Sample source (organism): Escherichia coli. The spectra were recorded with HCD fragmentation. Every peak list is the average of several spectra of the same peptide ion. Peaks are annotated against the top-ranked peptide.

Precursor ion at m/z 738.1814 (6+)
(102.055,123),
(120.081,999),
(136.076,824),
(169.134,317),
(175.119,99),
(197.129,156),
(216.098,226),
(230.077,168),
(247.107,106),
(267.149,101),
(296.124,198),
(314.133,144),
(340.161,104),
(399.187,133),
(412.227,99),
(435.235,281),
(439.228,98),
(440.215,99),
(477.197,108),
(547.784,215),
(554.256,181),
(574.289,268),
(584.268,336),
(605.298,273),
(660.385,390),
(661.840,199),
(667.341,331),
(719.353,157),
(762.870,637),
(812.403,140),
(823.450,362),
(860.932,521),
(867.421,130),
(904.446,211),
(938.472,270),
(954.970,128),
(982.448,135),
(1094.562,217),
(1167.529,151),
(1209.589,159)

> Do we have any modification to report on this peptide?
No.

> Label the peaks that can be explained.
102.055 is E immonium; 120.081 is F immonium; 136.076 is Y immonium; 169.134 is internal-PV-CO; 175.119 is y1; 197.129 is internal-PV; 216.098 is internal-SQ; 230.077 is internal-DN; 296.124 is internal-PSE-H2O; 314.133 is internal-PSE; 340.161 is b3; 399.187 is internal-PVSD; 412.227 is y6++; 435.235 is y3; 439.228 is b4; 440.215 is internal-PQVD; 477.197 is internal-PSEY; 547.784 is y9++; 554.256 is b5; 574.289 is y15+++; 605.298 is y10++; 660.385 is y5; 661.840 is y11++; 667.341 is b6; 719.353 is y12++; 762.870 is y13++; 812.403 is y14++; 823.450 is y6; 860.932 is y15++; 867.421 is b8; 904.446 is y16++; 938.472 is y7; 954.970 is y17++; 982.448 is b9; 1094.562 is y9; 1167.529 is b11; 1209.589 is y10

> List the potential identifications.
* NPQVDIAEDNAFFPSEYSLSQYTSPVSDLDGVDYPKPYR (0.99)

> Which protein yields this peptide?
Protein/nucleic acid deglycase 1 (hchA, P31658), residues 8 to 46.

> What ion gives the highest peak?
The peak at m/z 120.081 is F immonium: the immonium ion of phenylalanine.

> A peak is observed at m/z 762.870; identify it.
The ion at m/z 762.870 is y13++, corresponding to the last 13 residues (SDLDGVDYPKPYR), charge 2+.